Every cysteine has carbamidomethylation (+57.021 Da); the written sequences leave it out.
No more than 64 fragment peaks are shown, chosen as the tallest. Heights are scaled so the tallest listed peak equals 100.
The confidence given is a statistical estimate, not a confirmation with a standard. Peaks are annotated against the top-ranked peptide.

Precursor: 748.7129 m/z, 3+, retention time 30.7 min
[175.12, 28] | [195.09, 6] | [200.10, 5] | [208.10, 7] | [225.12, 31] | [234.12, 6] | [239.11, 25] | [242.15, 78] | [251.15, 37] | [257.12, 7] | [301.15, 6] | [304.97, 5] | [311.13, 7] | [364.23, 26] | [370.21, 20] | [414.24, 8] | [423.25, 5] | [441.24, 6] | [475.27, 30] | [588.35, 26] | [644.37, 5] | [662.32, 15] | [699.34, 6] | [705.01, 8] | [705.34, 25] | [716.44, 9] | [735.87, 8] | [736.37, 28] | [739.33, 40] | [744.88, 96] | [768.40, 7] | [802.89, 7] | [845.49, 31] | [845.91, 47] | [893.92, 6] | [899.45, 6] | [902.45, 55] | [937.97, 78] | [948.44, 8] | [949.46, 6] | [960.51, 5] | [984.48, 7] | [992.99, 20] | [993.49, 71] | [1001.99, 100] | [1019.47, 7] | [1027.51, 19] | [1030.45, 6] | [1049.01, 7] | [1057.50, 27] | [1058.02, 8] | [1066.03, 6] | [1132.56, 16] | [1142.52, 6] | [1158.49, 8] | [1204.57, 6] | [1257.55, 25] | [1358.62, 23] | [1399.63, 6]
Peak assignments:
175.12 → y1 +R
475.27 → y4 +TQA
588.35 → y5 +I
716.44 → y6 +K
845.49 → y7 +E
423.25 → y7 2+
960.51 → y8 +D
1204.57 → y10 +DE
744.88 → y12 2+ +QR
845.91 → y14 2+ +SD
902.45 → y15 2+ +L
937.97 → y16 2+ +A
1001.99 → y17 2+ +Q
1066.03 → y18 2+ +Q
242.15 → b2 +LQ
370.21 → b3 +Q
441.24 → b4 +A
1399.63 → b12
414.24 → y7-H2O 2+
735.87 → y12-H2O 2+
736.37 → y12-NH3 2+
893.92 → y15-NH3 2+
992.99 → y17-H2O 2+
993.49 → y17-NH3 2+
1057.50 → y18-NH3 2+
225.12 → b2-NH3
200.10 → QA internal
257.12 → QQ internal
301.15 → TQA internal
Peptide matches: {"LQQALSDQRDEDEKITQAR": "very high, 99%"}
Mods: none
Formula: C91H154N30O36
Monoisotopic mass: 2243.1142 Da
Explained intensity: 69%
Cleavages seen: 13 of 18
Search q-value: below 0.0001
From protein: MICOS complex subunit MIC60 (DPMN_163049, A0A9D4EQH3)
Observed mass: 2243.117 Da
Order taken from the database: S6-D7, Q8-R9, D10-E11, T16-A18

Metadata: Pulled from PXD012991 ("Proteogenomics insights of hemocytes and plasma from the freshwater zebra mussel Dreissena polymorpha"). Organism: Dreissena polymorpha. The protease used was trypsin. These spectra were measured on Q Exactive.